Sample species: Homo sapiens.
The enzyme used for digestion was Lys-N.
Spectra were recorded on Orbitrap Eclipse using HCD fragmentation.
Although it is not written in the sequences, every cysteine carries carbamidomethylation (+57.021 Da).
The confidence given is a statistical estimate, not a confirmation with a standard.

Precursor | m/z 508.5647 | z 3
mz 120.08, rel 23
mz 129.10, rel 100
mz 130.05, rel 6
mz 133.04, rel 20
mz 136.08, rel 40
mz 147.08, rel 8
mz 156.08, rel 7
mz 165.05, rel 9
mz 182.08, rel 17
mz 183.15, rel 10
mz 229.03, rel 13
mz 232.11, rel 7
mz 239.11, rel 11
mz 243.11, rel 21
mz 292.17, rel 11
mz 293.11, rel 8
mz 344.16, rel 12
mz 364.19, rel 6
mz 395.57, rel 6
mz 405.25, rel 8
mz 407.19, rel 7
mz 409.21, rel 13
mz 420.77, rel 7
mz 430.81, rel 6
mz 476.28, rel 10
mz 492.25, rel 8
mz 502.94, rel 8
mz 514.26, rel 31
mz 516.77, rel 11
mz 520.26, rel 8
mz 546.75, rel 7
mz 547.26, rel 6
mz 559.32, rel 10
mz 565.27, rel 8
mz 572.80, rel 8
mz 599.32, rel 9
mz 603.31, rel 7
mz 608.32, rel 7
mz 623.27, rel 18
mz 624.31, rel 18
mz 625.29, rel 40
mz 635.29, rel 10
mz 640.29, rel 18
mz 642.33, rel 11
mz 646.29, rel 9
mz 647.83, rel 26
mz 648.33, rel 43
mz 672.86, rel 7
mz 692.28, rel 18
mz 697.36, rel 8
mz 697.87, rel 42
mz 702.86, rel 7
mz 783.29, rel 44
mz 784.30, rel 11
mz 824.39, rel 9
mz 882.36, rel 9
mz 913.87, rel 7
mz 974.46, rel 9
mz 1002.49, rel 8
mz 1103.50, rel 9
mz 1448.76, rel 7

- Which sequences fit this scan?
    KYN[+0.9840]TDCVQGLTHS [very strong]

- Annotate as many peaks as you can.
  133.04 [imm(C(cam))]; 136.08 [imm(Y)]; 243.11 [y2]; 292.17 [b2]; 344.16 [y3]; 407.19 [b3]; 514.26 [y5]; 623.27 [b5]; 624.31 [y6-H2O]; 625.29 [y6-NH3]; 642.33 [y6]; 783.29 [b6]; 882.36 [b7]

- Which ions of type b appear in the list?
  b2, b3, b5, b6 and b7.

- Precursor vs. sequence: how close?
  We calculate m/z 508.5647, so the error is 0.0 ppm.

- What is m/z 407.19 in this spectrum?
  You are looking at b3 at m/z 407.19, which corresponds to the first 3 residues (KYN), charge 1+.